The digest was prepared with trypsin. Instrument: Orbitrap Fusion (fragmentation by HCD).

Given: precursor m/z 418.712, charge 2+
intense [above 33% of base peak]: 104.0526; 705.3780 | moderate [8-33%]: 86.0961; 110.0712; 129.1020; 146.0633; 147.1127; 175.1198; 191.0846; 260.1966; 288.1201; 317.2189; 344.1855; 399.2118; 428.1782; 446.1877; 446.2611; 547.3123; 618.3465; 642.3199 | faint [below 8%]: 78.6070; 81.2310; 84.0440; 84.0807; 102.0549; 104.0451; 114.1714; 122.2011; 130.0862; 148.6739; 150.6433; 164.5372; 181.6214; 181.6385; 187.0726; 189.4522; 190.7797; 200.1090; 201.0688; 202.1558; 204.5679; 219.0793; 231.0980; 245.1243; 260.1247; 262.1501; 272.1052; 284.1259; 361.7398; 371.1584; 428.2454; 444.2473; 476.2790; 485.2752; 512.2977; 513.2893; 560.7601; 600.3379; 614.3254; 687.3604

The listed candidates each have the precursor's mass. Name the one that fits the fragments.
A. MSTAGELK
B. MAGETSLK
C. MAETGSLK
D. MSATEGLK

D
Matching b and y ions: 6 for A, 3 for B, 3 for C and 8 for D.

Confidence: 0.99
Fragment ions:
- imm. E-H2O, 84.0440
- imm. K-NH3, 84.0807
- imm. L/I, 86.0961
- imm. E, 102.0549
- imm. M, 104.0526
- y1-H2O, 129.1020
- y1-NH3, 130.0862
- y1, 147.1127
- int. EG, 187.0726
- a2, 191.0846
- b2-H2O, 201.0688
- b2, 219.0793
- int. TE, 231.0980
- int. SAT, 260.1247
- y2, 260.1966
- b3-H2O, 272.1052
- int. TEG, 288.1201
- y3, 317.2189
- y7-H2O(2+), 344.1855
- y4, 446.2611
- y5, 547.3123
- y6-H2O, 600.3379
- y6, 618.3465
- y7, 705.3780